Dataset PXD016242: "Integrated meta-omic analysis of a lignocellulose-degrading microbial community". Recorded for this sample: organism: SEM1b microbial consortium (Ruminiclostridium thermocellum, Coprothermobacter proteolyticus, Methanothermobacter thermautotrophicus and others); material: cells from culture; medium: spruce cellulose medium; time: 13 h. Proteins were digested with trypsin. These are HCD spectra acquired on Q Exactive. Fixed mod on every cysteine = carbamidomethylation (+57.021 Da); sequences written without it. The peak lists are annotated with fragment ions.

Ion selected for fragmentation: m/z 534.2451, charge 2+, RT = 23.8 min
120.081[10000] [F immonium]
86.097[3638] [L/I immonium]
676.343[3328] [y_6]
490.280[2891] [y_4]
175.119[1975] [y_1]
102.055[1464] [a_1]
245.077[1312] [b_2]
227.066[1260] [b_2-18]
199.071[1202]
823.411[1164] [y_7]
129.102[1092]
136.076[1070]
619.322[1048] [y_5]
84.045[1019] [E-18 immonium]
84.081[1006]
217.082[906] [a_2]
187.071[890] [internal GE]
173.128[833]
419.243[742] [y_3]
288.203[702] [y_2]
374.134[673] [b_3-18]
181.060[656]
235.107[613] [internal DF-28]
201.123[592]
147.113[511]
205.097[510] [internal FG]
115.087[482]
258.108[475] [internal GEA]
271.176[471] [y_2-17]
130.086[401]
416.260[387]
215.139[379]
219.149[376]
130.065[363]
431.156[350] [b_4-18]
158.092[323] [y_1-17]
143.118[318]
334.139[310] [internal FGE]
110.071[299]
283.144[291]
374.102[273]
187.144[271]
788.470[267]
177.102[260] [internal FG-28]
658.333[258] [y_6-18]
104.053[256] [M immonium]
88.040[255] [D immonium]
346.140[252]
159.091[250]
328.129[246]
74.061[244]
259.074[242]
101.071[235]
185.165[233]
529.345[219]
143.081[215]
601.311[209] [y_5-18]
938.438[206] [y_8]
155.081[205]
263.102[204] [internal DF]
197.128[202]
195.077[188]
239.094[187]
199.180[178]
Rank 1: EDFGEAMLR
Certainty: firm, 99%
Modifications: none | Intensity explained: 73% | Protein match: Alcohol dehydrogenase GroES domain protein (Cthe_0388, A3DCE7) | Location: 215-223 | Taxon: Acetivibrio thermocellus | Precursor neutral mass: 1066.476 Da | Residues whose order the peaks leave open: none